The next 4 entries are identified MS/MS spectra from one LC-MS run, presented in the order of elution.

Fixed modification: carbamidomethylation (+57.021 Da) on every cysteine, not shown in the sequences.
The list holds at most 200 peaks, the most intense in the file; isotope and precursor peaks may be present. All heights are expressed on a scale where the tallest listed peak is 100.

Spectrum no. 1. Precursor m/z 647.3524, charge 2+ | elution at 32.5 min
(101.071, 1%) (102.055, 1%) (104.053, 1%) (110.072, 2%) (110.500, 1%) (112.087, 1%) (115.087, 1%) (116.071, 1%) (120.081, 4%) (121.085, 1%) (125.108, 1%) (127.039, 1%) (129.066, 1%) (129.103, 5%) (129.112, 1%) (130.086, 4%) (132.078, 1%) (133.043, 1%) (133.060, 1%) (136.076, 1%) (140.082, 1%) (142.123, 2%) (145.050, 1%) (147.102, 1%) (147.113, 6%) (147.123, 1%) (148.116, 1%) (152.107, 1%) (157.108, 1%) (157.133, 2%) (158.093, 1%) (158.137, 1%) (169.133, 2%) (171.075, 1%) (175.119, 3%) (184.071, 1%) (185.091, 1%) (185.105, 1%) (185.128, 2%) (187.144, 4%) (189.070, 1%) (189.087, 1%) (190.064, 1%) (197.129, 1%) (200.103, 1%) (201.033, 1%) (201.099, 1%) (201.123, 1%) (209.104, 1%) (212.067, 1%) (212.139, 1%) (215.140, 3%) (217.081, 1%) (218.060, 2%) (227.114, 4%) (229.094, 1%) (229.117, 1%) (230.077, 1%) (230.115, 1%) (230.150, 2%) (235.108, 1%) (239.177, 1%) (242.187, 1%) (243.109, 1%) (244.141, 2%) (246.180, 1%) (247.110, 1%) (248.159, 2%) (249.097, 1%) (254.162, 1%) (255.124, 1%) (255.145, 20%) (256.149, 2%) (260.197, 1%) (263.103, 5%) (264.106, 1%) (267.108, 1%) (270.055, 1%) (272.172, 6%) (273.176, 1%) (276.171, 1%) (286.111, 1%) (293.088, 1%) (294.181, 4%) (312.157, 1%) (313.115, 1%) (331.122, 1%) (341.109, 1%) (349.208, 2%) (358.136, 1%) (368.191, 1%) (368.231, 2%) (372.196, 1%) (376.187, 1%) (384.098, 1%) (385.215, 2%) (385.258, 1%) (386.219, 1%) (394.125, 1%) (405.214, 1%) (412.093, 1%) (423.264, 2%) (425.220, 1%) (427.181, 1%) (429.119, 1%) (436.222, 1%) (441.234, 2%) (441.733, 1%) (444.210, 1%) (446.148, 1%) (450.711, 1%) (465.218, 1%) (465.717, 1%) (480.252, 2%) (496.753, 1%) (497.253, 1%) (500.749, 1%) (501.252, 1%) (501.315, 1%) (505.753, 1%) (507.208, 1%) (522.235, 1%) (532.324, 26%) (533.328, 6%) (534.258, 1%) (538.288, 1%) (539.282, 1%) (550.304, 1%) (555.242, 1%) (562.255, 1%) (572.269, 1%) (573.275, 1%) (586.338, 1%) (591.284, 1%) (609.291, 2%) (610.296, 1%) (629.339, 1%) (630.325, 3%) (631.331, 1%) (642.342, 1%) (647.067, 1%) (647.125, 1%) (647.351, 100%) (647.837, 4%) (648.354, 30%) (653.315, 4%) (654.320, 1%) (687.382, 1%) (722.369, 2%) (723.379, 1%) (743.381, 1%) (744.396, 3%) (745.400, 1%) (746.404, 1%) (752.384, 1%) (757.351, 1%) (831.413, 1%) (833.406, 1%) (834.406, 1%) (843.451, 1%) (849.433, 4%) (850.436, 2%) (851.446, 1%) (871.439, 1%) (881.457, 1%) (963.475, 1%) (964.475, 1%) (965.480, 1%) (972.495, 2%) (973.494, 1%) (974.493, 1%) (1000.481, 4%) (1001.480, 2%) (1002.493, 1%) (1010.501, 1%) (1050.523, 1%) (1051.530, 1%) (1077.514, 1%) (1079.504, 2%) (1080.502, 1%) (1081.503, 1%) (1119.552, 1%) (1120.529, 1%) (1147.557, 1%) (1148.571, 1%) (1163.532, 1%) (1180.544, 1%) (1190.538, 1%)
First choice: ALVEHGADVNLR
Estimated probability: 0.90
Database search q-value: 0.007
Order taken from the database: A1-L2, A7-D8, V9-L11
Interpreted peaks:
precursor++ 647.351
y1 175.119
y7 744.396
imm. H 110.072
b2 185.128
y8++ 441.234
a2 157.133
y3-NH3 385.215
imm. R-NH3 112.087
y8 881.457
y7 isotope 745.400
y1-NH3 158.093
y9 1010.501
y4 501.315
y1-H2O 157.108
y8++ isotope 441.733
imm. R 129.112
imm. E 102.055
y6 687.382
y9-H2O++ isotope 497.253
y7 2nd isotope 746.404
y3-NH3 isotope 386.219
y9++ 505.753
b5 550.304
y9-H2O++ 496.753
a2 isotope 158.137

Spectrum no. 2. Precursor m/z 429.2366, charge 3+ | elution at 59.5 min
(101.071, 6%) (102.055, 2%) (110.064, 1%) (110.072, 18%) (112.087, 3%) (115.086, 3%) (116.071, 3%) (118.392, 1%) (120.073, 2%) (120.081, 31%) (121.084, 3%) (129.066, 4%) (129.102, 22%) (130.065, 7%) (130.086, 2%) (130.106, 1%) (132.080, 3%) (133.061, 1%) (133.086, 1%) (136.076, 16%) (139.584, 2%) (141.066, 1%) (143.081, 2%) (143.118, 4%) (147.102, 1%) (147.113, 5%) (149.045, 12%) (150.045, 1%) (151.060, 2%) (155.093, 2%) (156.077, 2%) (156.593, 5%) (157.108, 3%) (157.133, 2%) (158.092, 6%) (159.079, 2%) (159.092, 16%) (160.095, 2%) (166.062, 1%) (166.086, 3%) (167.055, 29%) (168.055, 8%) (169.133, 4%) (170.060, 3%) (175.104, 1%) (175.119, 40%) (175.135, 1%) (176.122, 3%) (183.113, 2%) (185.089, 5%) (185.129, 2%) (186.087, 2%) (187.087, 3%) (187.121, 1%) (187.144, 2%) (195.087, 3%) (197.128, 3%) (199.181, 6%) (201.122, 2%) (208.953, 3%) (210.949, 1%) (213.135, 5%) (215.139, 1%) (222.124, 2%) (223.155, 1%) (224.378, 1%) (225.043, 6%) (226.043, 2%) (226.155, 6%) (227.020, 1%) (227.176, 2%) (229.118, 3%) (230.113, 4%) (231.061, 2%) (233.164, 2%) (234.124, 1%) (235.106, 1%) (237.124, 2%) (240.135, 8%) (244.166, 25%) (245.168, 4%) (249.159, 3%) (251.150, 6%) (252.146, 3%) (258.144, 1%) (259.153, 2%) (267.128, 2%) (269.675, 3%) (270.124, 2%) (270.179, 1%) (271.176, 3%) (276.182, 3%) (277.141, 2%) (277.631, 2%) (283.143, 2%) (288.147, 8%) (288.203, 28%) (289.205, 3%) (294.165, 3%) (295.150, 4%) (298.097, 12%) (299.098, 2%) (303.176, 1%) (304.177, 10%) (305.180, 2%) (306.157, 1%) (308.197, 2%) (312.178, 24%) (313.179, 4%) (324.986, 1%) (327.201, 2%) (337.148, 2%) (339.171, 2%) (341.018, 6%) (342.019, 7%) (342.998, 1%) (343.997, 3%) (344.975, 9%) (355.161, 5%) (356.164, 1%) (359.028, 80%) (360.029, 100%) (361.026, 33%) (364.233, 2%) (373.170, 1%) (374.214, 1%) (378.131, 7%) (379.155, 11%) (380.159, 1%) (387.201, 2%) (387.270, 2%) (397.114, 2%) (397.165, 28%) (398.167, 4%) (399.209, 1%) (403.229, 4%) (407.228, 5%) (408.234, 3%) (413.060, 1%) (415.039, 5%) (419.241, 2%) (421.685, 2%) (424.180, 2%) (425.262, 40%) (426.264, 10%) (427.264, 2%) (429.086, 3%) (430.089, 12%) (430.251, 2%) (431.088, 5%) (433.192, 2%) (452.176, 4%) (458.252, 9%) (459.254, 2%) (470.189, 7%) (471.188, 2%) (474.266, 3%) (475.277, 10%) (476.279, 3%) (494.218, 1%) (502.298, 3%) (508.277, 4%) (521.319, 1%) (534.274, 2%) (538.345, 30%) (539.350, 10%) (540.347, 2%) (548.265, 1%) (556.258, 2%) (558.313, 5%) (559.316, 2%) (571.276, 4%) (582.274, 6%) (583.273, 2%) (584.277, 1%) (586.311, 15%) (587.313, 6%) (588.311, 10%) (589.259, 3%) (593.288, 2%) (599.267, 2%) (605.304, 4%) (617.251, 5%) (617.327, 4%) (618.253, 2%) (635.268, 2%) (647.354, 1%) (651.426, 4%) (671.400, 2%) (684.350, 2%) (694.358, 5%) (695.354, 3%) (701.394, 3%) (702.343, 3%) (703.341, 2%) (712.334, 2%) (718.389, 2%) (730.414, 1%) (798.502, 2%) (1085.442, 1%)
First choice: EKDDFLLLHR
Estimated probability: 0.99
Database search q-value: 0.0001
Order taken from the database: E1-K2
Interpreted peaks:
y3 425.262
y1 175.119
imm. F 120.081
y4 538.345
y2 312.178
imm. H 110.072
y4 isotope 539.350
y3 isotope 426.264
b2-H2O 240.135
b4-H2O 470.189
int DDF 378.131
y1-NH3 158.092
y2++ 156.593
b3-H2O 355.161
y3++ 213.135
b5-H2O 617.251
y5 651.426
y2 isotope 313.179
y2-NH3 295.150
y4++ 269.675
y2-H2O 294.165
imm. F isotope 121.084
imm. R-NH3 112.087
y1-H2O 157.108
y1 isotope 176.122
b3++ 187.087
b4-H2O isotope 471.188
b5-H2O isotope 618.253
b5 635.268
y7+++ 305.180
y6 798.502
int LLH 364.233
y3 2nd isotope 427.264
a1 102.055
y4-NH3 521.319
b3-H2O isotope 356.164
b3 373.170
b2 258.144
y4++ isotope 270.179

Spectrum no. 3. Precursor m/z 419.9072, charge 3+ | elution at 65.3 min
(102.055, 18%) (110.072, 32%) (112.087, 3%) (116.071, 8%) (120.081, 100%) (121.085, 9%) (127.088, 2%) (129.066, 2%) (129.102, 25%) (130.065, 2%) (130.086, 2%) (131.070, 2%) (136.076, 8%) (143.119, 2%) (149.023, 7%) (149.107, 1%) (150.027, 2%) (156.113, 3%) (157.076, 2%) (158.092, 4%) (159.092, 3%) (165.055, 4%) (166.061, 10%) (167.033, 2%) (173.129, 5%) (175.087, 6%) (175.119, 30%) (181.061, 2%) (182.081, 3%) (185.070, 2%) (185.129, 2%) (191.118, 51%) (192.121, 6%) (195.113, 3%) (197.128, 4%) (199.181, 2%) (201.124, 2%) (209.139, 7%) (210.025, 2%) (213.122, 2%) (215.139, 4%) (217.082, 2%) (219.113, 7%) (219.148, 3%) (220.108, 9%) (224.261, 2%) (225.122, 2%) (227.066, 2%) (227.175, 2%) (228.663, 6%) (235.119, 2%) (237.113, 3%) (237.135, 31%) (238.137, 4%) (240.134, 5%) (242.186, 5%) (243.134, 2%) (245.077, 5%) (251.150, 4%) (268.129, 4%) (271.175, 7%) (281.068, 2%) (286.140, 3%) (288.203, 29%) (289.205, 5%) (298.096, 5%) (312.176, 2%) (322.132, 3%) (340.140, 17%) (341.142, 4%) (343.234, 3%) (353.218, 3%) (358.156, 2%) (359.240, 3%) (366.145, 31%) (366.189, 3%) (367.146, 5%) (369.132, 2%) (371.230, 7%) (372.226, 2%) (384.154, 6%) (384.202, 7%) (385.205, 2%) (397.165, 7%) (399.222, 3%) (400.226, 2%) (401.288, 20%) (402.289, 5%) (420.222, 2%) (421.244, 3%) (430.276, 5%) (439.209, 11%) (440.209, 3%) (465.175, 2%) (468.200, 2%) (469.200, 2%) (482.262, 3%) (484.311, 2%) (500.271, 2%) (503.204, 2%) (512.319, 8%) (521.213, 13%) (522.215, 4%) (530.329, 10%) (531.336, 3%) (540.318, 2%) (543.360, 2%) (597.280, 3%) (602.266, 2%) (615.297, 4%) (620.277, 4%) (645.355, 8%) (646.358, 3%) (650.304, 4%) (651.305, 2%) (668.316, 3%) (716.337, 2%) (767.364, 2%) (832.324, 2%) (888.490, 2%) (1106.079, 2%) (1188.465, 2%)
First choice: LKEIEDEILR
Estimated probability: 0.99
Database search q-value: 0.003
Order taken from the database: L1-K2
Interpreted peaks:
y1 175.119
y2 288.203
y3 401.288
imm. E 102.055
y4 530.329
y5 645.355
y4-H2O 512.319
y2-NH3 271.175
b3 371.230
y3 isotope 402.289
y2 isotope 289.205
b2 242.186
y1-NH3 158.092
a3 343.234
y4 isotope 531.336
y5 isotope 646.358
b3-H2O 353.218
imm. R-NH3 112.087
b4 484.311

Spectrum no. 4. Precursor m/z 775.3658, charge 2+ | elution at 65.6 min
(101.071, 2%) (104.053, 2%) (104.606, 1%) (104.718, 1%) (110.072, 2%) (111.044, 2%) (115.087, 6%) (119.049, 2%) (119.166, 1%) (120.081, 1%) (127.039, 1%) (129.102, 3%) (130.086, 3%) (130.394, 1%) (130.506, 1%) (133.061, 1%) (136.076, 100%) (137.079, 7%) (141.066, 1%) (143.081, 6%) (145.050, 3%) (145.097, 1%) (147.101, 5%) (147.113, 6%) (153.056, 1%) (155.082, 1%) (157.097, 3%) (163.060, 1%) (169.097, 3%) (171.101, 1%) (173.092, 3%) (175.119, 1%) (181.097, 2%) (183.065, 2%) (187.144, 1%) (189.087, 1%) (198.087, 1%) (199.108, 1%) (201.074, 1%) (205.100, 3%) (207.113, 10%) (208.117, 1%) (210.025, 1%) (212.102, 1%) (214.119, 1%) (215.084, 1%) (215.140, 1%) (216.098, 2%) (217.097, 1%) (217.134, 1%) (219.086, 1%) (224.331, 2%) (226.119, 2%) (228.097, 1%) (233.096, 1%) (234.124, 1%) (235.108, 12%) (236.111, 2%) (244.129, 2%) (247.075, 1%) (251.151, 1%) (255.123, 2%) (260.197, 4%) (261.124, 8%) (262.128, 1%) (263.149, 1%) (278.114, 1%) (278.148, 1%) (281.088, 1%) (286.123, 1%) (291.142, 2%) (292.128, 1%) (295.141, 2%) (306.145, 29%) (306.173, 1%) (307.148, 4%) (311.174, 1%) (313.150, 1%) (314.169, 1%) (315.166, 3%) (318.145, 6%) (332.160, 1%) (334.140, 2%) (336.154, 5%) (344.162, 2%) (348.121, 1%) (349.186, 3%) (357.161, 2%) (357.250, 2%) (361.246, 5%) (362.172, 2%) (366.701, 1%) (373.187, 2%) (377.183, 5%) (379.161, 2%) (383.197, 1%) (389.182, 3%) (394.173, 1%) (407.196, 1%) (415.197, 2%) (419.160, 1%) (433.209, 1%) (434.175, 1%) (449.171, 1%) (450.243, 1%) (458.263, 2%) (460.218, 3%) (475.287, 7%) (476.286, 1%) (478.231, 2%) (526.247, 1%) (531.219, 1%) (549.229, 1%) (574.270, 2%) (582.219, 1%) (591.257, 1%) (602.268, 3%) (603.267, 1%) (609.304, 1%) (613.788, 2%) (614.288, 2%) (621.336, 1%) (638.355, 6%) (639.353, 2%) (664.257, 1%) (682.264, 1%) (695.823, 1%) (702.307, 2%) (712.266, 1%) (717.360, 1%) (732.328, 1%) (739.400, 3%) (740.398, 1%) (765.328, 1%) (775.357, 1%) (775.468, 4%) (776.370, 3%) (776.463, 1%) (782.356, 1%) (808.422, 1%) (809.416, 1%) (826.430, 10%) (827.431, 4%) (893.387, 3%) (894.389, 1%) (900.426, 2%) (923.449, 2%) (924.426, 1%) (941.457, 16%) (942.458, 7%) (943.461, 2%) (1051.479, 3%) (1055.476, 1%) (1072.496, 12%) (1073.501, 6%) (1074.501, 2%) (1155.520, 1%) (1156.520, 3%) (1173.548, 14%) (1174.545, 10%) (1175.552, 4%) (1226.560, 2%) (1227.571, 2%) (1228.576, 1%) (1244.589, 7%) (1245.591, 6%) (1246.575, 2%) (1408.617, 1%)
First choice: AAYATMDSTYNTLK
Estimated probability: 0.99
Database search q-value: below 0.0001
Order taken from the database: none
Interpreted peaks:
imm. Y 136.076
b3 306.145
y8 941.457
y10 1173.548
int AY 235.108
y9 1072.496
int AY-CO 207.113
y7 826.430
y10 isotope 1174.545
y11 1244.589
imm. Y isotope 137.079
y8 isotope 942.458
y4 475.287
y9 isotope 1073.501
a2 115.087
y11 isotope 1245.591
int YAT-H2O 318.145
b2 143.081
y5 638.355
y1 147.113
y3 361.246
b4 377.183
int YAT 336.154
b3 isotope 307.148
y2 260.197
y7 isotope 827.431
y10 2nd isotope 1175.552
b5-H2O 460.218
y1-H2O 129.102
int TM-CO 205.100
y6 739.400
int AT 173.092
y10-NH3 1156.520
y1-NH3 130.086
a4 349.186
y9 2nd isotope 1074.501
int TYN 379.161
y8 2nd isotope 943.461
int NT 216.098
y5 isotope 639.353
y11-NH3 1227.571
y11-NH3++ 614.288
y11-H2O 1226.560
y4-NH3 458.263
imm. M 104.053
y11-H2O++ 613.788
int AY isotope 236.111
b5 478.231
y8-H2O 923.449
y8-NH3 924.426
int TM 233.096
int ATMD 419.160
int YN 278.114
int AT-CO 145.097
int TMD 348.121
int AYAT 407.196
int MD 247.075
b6-H2O 591.257
y9-NH3 1055.476
y6 isotope 740.398
int ST 189.087
a3 278.148
y11-NH3 isotope 1228.576
int TL 215.140
y7-H2O 808.422
int AY-CO isotope 208.117
int NT-H2O 198.087
y12-NH3++ 695.823
int TL-CO 187.144
int TM-H2O 215.084
int AT-H2O 155.082

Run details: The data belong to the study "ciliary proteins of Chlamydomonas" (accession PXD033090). The analysed material came from Chlamydomonas reinhardtii. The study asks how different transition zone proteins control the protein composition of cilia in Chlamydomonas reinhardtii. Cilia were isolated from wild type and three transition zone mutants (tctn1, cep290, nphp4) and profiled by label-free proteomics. Cilia isolated by pH shock deciliation and sucrose gradient; RIPA lysis, acetone precipitation, reduction/alkylation, trypsin digestion in SDC; nano-LC C18 (EASY-nLC1200) on Q Exactive HF-X, DDA top 20 HCD; label-free quantification. Proteolysis was carried out with trypsin. Fragmentation was done with HCD.